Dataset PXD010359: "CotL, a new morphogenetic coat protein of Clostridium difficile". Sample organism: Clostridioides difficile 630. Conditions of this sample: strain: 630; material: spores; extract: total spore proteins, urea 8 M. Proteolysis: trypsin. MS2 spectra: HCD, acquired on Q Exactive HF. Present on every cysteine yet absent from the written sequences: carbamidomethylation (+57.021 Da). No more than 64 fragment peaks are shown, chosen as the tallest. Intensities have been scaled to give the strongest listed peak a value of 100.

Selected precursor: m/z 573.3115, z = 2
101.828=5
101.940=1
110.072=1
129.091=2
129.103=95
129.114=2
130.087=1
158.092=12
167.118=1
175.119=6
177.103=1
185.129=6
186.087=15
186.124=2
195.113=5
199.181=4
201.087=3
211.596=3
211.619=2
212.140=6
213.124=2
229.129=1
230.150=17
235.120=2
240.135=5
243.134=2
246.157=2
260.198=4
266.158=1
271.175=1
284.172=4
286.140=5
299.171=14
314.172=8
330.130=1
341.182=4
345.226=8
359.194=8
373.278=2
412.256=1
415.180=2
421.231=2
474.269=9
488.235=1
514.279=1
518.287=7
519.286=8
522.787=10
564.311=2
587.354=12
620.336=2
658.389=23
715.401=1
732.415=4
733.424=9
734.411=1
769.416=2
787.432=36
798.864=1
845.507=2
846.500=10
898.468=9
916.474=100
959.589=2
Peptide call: TKEEALEVAR - 0.99
Modified residues: none; Mass error: -0.3 ppm; Cleavages seen: 9 of 9; Precursor neutral mass: 1144.608 Da; Order taken from the database: none
Peaks accounted for: 175.119 y1, 246.157 y2, 345.226 y3, 474.269 y4, 587.354 y5, 658.389 y6, 787.432 y7, 916.474 y8, 522.787 y9²⁺, 230.150 b2, 359.194 b3, 488.235 b4, 158.092 y1-NH3, 229.129 y2-NH3, 769.416 y7-H2O, 898.468 y8-H2O, 514.279 y9-NH3²⁺, 212.140 b2-H2O, 213.124 b2-NH3, 341.182 b3-H2O, 564.311 precursor-H2O²⁺, 185.129 int AL, 201.087 int EA, 243.134 int LE, 314.172 int EAL, 330.130 int EEA, 129.114 imm R
Another precursor seems to contribute: NAIIITPHHK, charge 2, m/z 572.33; its peaks: 186.087 b2, 284.172 y2, 299.171 b3, 412.256 b4, 421.231 y3, 518.287 y4, 732.415 y6, 845.507 y7